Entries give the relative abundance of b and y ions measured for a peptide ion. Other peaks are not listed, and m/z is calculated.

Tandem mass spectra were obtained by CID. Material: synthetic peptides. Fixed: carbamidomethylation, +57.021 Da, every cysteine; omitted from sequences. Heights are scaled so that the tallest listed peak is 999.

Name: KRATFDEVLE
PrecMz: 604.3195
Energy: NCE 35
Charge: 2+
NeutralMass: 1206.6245
mzs: [1079.537, 1060.579, 947.495, 848.426, 719.383, 540.272, 530.793, 489.255, 474.251, 457.288, 424.717, 360.213, 285.203, 261.145]
intensities: [10, 60, 300, 80, 170, 50, 999, 60, 300, 60, 40, 60, 20, 200]
ion: ["y9", "b9", "b8", "b7", "b6", "y9(2+)", "b9(2+)", "y4", "b8(2+)", "b4", "b7(2+)", "y3", "b2", "y2"]

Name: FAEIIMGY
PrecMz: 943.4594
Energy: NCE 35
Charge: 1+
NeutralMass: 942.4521
mzs: [762.385, 725.354, 705.364, 596.311, 574.324, 483.227, 461.239, 370.143, 348.155]
intensities: [759, 40, 999, 50, 719, 120, 420, 30, 140]
ion: ["b7", "y6", "b6", "y5", "b5", "y4", "b4", "y3", "b3"]

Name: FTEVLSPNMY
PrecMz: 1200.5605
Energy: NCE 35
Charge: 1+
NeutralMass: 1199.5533
mzs: [1019.487, 952.444, 888.446, 823.402, 774.403, 724.333, 677.350, 611.249, 590.318, 524.217, 477.234, 427.165]
intensities: [719, 50, 110, 100, 20, 190, 210, 579, 30, 999, 20, 20]
ion: ["b9", "y8", "b8", "y7", "b7", "y6", "b6", "y5", "b5", "y4", "b4", "y3"]

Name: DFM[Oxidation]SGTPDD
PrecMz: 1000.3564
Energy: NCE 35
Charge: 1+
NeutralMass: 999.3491
mzs: [885.329, 867.319, 752.292, 738.261, 655.239, 591.226, 554.192, 504.194, 447.172, 410.138, 346.124]
intensities: [60, 170, 20, 80, 999, 200, 20, 20, 30, 10, 70]
ion: ["y8", "b8", "b7", "y7", "b6", "y6", "b5", "y5", "y4", "b3", "y3"]

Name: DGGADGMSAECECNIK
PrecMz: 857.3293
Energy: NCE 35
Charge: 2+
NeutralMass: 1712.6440
mzs: [1567.546, 1454.462, 1413.544, 1340.419, 1298.517, 1241.496, 1180.388, 1110.455, 1051.346, 1023.423, 952.386, 891.315, 823.344, 799.816, 771.305, 762.272, 742.794, 707.276, 691.235, 663.313, 649.762, 604.203, 534.270, 473.163, 416.141, 374.240, 301.114, 260.197]
intensities: [150, 50, 120, 40, 330, 110, 80, 999, 60, 410, 440, 130, 370, 60, 70, 130, 70, 80, 110, 130, 20, 190, 150, 20, 80, 50, 20, 10]
ion: ["b15", "b14", "y12", "b13", "y11", "y10", "b12", "y9", "b11", "y8", "y7", "b10", "y6", "y15(2+)", "y14(2+)", "b9", "y13(2+)", "y12(2+)", "b8", "y5", "y11(2+)", "b7", "y4", "b6", "b5", "y3", "b4", "y2"]

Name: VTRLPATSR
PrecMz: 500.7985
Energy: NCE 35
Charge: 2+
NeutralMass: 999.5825
mzs: [901.521, 826.478, 800.474, 739.446, 644.373, 638.398, 567.361, 531.289, 470.309, 451.264, 434.236, 413.743, 400.741, 370.227, 363.199, 357.224, 322.690, 319.703, 284.184, 262.151, 201.123, 175.119]
intensities: [10, 200, 30, 200, 729, 250, 30, 999, 450, 230, 130, 120, 140, 50, 60, 280, 40, 20, 10, 20, 80, 150]
ion: ["y8", "b8", "y7", "b7", "y6", "b6", "b5", "y5", "b4", "y8(2+)", "y4", "b8(2+)", "y7(2+)", "b7(2+)", "y3", "b3", "y6(2+)", "b6(2+)", "b5(2+)", "y2", "b2", "y1"]

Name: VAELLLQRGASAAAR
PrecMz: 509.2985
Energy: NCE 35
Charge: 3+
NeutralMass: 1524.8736
mzs: [767.466, 713.910, 678.391, 640.870, 639.408, 613.870, 605.351, 603.321, 569.833, 557.328, 546.299, 526.324, 500.786, 490.798, 475.262, 462.287, 444.244, 413.239, 388.230, 380.215, 317.193, 300.155, 171.113]
intensities: [30, 210, 999, 40, 80, 180, 40, 140, 80, 410, 30, 380, 340, 130, 210, 170, 250, 80, 60, 110, 50, 60, 60]
ion: ["b7", "y14(2+)", "y13(2+)", "b13(2+)", "b6", "y12(2+)", "b12(2+)", "y7", "b11(2+)", "y11(2+)", "y6", "b5", "y10(2+)", "b9(2+)", "y5", "b8(2+)", "y9(2+)", "b4", "y4", "y8(2+)", "y3", "b3", "b2"]

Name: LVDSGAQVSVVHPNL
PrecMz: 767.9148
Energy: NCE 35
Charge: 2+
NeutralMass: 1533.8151
mzs: [1322.670, 1207.643, 1192.632, 1120.611, 1063.589, 1055.573, 992.552, 956.505, 864.494, 857.436, 770.404, 711.373, 702.367, 678.393, 671.336, 661.839, 645.346, 604.325, 596.820, 579.325, 560.809, 543.277, 532.298, 496.780, 480.257, 472.240, 415.219, 383.216, 343.198, 328.187]
intensities: [290, 210, 380, 310, 260, 420, 659, 200, 999, 410, 20, 130, 170, 889, 440, 180, 70, 40, 20, 500, 30, 210, 10, 30, 569, 60, 70, 10, 380, 90]
ion: ["y13", "y12", "b12", "y11", "y10", "b11", "y9", "b10", "y8", "b9", "b8", "y14(2+)", "b14(2+)", "y6", "b7", "y13(2+)", "b13(2+)", "y12(2+)", "b12(2+)", "y5", "y11(2+)", "b6", "y10(2+)", "y9(2+)", "y4", "b5", "b4", "y7(2+)", "y3", "b3"]

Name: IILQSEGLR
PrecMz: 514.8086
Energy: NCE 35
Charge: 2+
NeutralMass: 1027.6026
mzs: [915.526, 854.498, 802.442, 689.358, 684.393, 561.299, 555.350, 474.267, 468.318, 458.267, 401.725, 345.224, 340.259, 288.203, 227.175, 175.119]
intensities: [30, 30, 999, 290, 30, 300, 20, 70, 70, 30, 320, 90, 80, 20, 320, 30]
ion: ["y8", "b8", "y7", "y6", "b6", "y5", "b5", "y4", "b4", "y8(2+)", "y7(2+)", "y3", "b3", "y2", "b2", "y1"]

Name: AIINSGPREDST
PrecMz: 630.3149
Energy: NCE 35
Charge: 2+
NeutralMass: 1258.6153
mzs: [1075.501, 962.417, 848.374, 761.342, 704.321, 607.268, 594.796, 556.309, 538.254, 499.287, 481.712, 469.756, 451.167, 424.691, 412.255, 381.175, 352.664, 298.213, 185.128]
intensities: [241, 775, 672, 930, 500, 34, 103, 138, 999, 276, 190, 17, 34, 86, 103, 69, 86, 138, 52]
ion: ["y10", "y9", "y8", "y7", "y6", "y5", "y11(2+)", "b6", "y10(2+)", "b5", "y9(2+)", "b9(2+)", "y4", "y8(2+)", "b4", "y7(2+)", "y6(2+)", "b3", "b2"]

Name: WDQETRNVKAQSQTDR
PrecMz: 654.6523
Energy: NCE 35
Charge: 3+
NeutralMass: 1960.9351
mzs: [1228.607, 1157.570, 1029.475, 933.475, 930.406, 894.419, 888.435, 836.906, 830.922, 816.363, 805.380, 786.382, 766.892, 734.343, 722.352, 702.371, 678.836, 614.807, 606.284, 579.289, 573.797, 559.215, 519.252, 516.775, 515.241, 467.241, 465.707, 430.172, 403.194, 391.194, 302.114, 290.146]
intensities: [10, 62, 354, 156, 62, 739, 489, 21, 323, 73, 999, 42, 250, 395, 31, 302, 114, 333, 801, 73, 31, 31, 114, 52, 52, 125, 21, 31, 21, 62, 42, 21]
ion: ["b10", "b9", "b8", "y8", "b7", "b15(2+)", "y15(2+)", "b14(2+)", "y14(2+)", "b6", "y7", "b13(2+)", "y13(2+)", "y6", "b12(2+)", "y12(2+)", "b11(2+)", "b10(2+)", "y5", "b9(2+)", "y10(2+)", "b4", "y4", "y9(2+)", "b8(2+)", "y8(2+)", "b7(2+)", "b3", "y7(2+)", "y3", "b2", "y2"]

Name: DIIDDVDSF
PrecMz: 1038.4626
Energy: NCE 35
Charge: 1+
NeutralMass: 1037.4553
mzs: [873.384, 810.352, 786.352, 697.268, 671.325, 582.241, 572.256, 467.214, 457.229, 368.145, 342.202]
intensities: [999, 110, 230, 80, 529, 40, 160, 10, 40, 20, 30]
ion: ["b8", "y7", "b7", "y6", "b6", "y5", "b5", "y4", "b4", "y3", "b3"]

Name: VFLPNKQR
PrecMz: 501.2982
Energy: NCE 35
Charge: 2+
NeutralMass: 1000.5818
mzs: [827.477, 755.452, 699.419, 642.368, 571.324, 545.315, 457.281, 451.764, 431.272, 414.242, 378.230, 360.228, 321.688, 303.178, 273.161, 247.144, 175.119]
intensities: [30, 210, 10, 999, 10, 50, 40, 210, 30, 20, 460, 80, 230, 50, 20, 420, 110]
ion: ["b7", "y6", "b6", "y5", "b5", "y4", "b4", "y7(2+)", "y3", "b7(2+)", "y6(2+)", "b3", "y5(2+)", "y2", "y4(2+)", "b2", "y1"]